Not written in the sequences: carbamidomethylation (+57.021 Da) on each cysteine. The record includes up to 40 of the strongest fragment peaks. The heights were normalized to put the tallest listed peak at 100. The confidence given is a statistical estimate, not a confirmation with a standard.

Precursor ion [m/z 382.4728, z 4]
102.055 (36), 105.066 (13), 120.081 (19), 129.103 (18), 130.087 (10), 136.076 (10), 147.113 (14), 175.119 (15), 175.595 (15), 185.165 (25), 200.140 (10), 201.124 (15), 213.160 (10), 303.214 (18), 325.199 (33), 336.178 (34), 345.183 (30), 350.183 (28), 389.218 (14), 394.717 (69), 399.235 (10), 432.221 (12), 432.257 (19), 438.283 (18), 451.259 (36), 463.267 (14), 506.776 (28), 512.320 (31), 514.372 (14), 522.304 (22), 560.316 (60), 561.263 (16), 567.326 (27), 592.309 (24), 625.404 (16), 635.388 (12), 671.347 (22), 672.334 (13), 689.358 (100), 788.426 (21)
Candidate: NLRLELVEQERK
P(correct): 0.99
PTMs: none | Molecular formula: C65H115N21O21 | Precursor error: +2.9 ppm | Share of listed intensity explained: 64% | Species: Homo sapiens | Precursor neutral mass: 1525.862 Da | Residues whose order the peaks leave open: N1-E5
Marked peaks: imm. E (102.055), y1-H2O (129.103), y1-NH3 (130.087), y1 (147.113), internal-LV-CO (185.165), a2 (200.140), internal-LV (213.160), y2 (303.214), y5-H2O^2 (336.178), y5^2 (345.183), y6^2 (394.717), internal-RLE (399.235), y3 (432.257), y7^2 (451.259), y8-H2O^2 (506.776), internal-LRLE (512.320), y4 (560.316), y5-H2O (671.347), y5-NH3 (672.334), y5 (689.358), y6 (788.426)

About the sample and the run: The sample was obtained from Homo sapiens. The sample: material: stimulated saliva; extract: LysC and trypsin digest; method: nano-LC C18 reversed phase, Q Exactive HF, top12 DDA HCD. Fragmentation: HCD.